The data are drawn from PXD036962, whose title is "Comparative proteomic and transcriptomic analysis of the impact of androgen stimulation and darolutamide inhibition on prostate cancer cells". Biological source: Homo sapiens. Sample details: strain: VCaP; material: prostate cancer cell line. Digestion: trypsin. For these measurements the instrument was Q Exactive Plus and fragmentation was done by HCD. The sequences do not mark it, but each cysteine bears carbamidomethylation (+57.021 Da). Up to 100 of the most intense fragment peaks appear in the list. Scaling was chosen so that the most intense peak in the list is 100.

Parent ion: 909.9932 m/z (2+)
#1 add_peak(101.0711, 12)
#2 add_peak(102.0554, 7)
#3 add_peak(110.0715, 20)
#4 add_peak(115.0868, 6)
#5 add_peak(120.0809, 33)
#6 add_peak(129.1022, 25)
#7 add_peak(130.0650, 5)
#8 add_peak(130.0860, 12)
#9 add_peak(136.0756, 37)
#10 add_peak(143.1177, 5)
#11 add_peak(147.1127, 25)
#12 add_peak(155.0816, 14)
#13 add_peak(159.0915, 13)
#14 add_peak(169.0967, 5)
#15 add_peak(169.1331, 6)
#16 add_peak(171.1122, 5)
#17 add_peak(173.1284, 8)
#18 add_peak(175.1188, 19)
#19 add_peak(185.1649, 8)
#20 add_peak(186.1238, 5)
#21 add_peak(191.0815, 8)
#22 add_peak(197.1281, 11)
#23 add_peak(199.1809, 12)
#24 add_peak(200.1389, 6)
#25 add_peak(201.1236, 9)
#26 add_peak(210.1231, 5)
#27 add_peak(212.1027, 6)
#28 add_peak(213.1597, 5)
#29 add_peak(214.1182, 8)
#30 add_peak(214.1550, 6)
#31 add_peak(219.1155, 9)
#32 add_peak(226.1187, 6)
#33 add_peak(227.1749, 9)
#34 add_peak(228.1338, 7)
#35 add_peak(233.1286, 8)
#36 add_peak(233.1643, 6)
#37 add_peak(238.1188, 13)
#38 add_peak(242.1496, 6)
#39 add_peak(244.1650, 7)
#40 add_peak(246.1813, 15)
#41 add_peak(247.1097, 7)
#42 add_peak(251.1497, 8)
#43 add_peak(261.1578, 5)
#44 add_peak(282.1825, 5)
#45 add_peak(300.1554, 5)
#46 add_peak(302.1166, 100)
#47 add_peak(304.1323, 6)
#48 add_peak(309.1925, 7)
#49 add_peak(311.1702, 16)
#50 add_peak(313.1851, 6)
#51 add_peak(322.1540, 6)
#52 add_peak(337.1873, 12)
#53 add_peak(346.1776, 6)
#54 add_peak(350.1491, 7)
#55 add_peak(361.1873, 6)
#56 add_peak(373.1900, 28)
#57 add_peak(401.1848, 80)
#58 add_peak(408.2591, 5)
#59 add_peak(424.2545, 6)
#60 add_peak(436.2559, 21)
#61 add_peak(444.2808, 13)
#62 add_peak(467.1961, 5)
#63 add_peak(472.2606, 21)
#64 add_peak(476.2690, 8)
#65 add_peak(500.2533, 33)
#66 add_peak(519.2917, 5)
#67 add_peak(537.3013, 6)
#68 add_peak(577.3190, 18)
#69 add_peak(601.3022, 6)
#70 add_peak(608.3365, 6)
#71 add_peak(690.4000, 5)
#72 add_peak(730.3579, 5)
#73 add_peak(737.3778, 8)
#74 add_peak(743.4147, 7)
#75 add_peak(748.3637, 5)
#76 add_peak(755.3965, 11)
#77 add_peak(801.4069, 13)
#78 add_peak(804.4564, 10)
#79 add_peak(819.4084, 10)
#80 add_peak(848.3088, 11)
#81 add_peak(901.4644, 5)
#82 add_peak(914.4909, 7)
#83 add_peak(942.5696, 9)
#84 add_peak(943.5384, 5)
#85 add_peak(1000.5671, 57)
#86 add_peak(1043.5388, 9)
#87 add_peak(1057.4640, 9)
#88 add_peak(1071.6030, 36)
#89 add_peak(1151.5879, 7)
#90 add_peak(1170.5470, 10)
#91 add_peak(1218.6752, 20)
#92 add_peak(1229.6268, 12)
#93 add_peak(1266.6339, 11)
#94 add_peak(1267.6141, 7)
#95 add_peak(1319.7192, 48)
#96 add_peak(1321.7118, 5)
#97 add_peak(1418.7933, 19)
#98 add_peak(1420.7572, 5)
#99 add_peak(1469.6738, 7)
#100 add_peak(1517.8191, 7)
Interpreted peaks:
m/z 302.1166: b3
m/z 401.1848: b4
m/z 1000.5671: y9
m/z 1319.7192: y12
m/z 1071.6030: y10
m/z 120.0809: Imm-F
m/z 500.2533: b5
m/z 373.1900: a4
m/z 129.1022: y1-H2O
m/z 147.1127: y1
m/z 472.2606: a5
m/z 436.2559: b5-CH4SO
m/z 1218.6752: y11
m/z 1418.7933: y13
m/z 577.3190: y5
m/z 311.1702: int. PVN
m/z 246.1813: y2
m/z 155.0816: b2
m/z 238.1188: b3-CH4SO
m/z 337.1873: b4-CH4SO
m/z 130.0860: y1-NH3
m/z 197.1281: int. PV
m/z 819.4084: b8
m/z 201.1236: int. VT
m/z 219.1155: int. M(ox)V-CO
m/z 214.1182: int. VN
m/z 476.2690: y4
m/z 173.1284: int. VT-CO
m/z 247.1097: int. M(ox)V
m/z 228.1338: int. NI
m/z 102.0554: Imm-E
m/z 200.1389: int. NI-CO
m/z 346.1776: int. M(ox)VV
m/z 304.1323: int. GM(ox)V
m/z 601.3022: b6
m/z 424.2545: int. PVNI
m/z 537.3013: b6-CH4SO
m/z 169.1331: int. PV-CO
m/z 690.4000: y6
m/z 186.1238: int. VN-CO
m/z 730.3579: b7-H2O
m/z 748.3637: b7
m/z 169.0967: int. AP
Candidates: {"PGM(ox)VVTFAPVNITTEVK": "high"}
Elemental formula: C82H135N19O25S | Theoretical neutral mass: 1817.9597 Da | Mass error: +6.7 ppm | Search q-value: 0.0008 | Observed mass: 1817.972 Da